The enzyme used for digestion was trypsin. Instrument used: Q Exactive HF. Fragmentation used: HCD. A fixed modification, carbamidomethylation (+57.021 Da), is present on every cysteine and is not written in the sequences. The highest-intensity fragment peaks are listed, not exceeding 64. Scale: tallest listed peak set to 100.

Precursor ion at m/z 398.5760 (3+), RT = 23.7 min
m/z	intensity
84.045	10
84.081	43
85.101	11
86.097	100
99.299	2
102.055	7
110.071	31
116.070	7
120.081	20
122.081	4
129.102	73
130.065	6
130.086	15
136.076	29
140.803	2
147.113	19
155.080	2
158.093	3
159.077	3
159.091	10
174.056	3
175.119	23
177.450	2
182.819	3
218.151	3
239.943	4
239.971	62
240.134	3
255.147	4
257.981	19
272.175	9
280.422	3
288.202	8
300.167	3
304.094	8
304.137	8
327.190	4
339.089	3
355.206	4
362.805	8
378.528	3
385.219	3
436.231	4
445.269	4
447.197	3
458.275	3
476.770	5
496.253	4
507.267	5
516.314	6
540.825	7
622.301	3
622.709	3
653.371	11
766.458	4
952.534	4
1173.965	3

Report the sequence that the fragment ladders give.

The precursor ion at m/z 398.5760 carries charge 3+, so its neutral mass is 1192.706 Da.

y series, C-terminal residue first, counted from water plus a proton (19.018):
y1 147.113: +128.095 = K
y2 218.151: +71.038 = A
y4 445.269: +227.118 = a gap that could be L/I + N, or Q + V
y5 516.314: +71.045 = A
y6 653.371: +137.057 = H
y7 766.458: +113.087 = L/I
y8 952.534: +186.076 = W
Subtracting the last y ion from MH+: 241.18 = a gap that could be K + L/I

Putting the steps together: {241.18}WLHA{227.118}AK. This is not a full sequence. Leu and Ile weigh the same, so both are written L.

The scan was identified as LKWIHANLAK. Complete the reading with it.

241.18 = LK (calculated 241.179)
227.118 = NL (calculated 227.127)
Its calculated mass is 1192.708 Da, and the precursor gives 1192.706.

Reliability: 99%
Matched peaks:
84.081: imm. K-17
86.097: imm. L/I
110.071: imm. H
129.102: y1-18
130.086: y1-17
147.113: y1
159.091: imm. W
218.151: y2
327.190: y6(2+)
436.231: int. IHAN
445.269: y4
476.770: y8(2+)
516.314: y5
540.825: y9(2+)
653.371: y6
766.458: y7
952.534: y8